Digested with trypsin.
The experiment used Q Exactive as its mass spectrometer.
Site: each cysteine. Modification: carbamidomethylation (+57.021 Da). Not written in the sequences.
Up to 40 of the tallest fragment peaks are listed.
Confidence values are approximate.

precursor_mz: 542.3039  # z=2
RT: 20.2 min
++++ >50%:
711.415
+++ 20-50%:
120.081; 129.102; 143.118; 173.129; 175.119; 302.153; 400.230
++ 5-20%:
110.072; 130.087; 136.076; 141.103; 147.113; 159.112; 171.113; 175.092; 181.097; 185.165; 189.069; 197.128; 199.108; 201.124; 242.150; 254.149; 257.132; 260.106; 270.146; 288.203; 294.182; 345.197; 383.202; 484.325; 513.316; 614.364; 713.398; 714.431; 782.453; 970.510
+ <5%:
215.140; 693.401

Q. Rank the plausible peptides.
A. {"LGMAPTIPGAR": "99%"}

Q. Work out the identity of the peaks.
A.
m/z 143.118: a2
m/z 171.113: b2
m/z 175.119: y1
m/z 181.097: int(PT-H2O)
m/z 189.069: int(GM)
m/z 197.128: int(TI-H2O)
m/z 199.108: int(PT)
m/z 215.140: int(TI)
m/z 260.106: int(GMA)
m/z 270.146: int(APT)
m/z 302.153: b3
m/z 383.202: y4-NH3
m/z 400.230: y4
m/z 513.316: y5
m/z 614.364: y6
m/z 693.401: y7-H2O
m/z 711.415: y7
m/z 782.453: y8
m/z 970.510: y10